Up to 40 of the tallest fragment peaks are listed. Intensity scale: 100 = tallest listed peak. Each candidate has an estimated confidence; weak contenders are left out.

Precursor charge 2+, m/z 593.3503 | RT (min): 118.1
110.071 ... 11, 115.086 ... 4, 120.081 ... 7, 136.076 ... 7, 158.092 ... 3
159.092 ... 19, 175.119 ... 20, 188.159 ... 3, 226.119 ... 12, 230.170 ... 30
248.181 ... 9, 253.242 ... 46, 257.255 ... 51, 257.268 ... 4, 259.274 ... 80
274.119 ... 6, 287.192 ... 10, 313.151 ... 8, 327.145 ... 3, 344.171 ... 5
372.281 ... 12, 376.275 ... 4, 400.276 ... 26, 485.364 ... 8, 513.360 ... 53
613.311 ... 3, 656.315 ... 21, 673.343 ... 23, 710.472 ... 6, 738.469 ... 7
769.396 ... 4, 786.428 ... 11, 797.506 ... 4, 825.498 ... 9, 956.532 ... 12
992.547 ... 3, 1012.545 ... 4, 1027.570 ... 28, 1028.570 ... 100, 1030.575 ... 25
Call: [+229.1629]-GIIPQSWR (99%)
Theoretical neutral mass: 1184.6869 Da
Share of listed intensity explained: 40%
Bonds covered: 6 of 7
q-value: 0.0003
From protein: Dynein heavy chain 1, cytosolic (MGAL_10B028898, A0A8B6BRE7)
Residues: 2564-2571
Taxon: Mytilus galloprovincialis
Precursor neutral mass: 1184.686 Da
Ions assigned:
110.071 ... 11 none, 115.086 ... 4 none, 120.081 ... 7 none, 136.076 ... 7 none, 158.092 ... 3 y1-NH3
159.092 ... 19 immonium W, 175.119 ... 20 y1, 188.159 ... 3 none, 226.119 ... 12 none, 230.170 ... 30 tag ion
248.181 ... 9 none, 253.242 ... 46 none, 257.255 ... 51 none, 257.268 ... 4 none, 259.274 ... 80 none
274.119 ... 6 none, 287.192 ... 10 b1, 313.151 ... 8 internal PQS, 327.145 ... 3 none, 344.171 ... 5 y2-NH3
372.281 ... 12 a2, 376.275 ... 4 none, 400.276 ... 26 b2, 485.364 ... 8 a3, 513.360 ... 53 b3
613.311 ... 3 none, 656.315 ... 21 y5-NH3, 673.343 ... 23 y5, 710.472 ... 6 a5, 738.469 ... 7 b5
769.396 ... 4 y6-NH3, 786.428 ... 11 y6, 797.506 ... 4 a6, 825.498 ... 9 b6, 956.532 ... 12 none
992.547 ... 3 none, 1012.545 ... 4 none, 1027.570 ... 28 none, 1028.570 ... 100 none, 1030.575 ... 25 none

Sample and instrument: Species of origin: Mytilus galloprovincialis. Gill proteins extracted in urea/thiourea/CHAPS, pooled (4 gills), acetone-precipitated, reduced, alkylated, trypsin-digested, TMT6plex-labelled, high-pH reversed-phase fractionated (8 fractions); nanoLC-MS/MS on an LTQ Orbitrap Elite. Conditions of this sample: run type: fraction series; material: gills; mixed conditions: control, solvent control (acetone) and TDCPP 10 µg/L at 7 and 28 days; extract: high pH reversed-phase peptide fraction; fraction: fraction 8. Peptides were generated by digestion with trypsin. Measurements were performed with LTQ Orbitrap Elite as the instrument.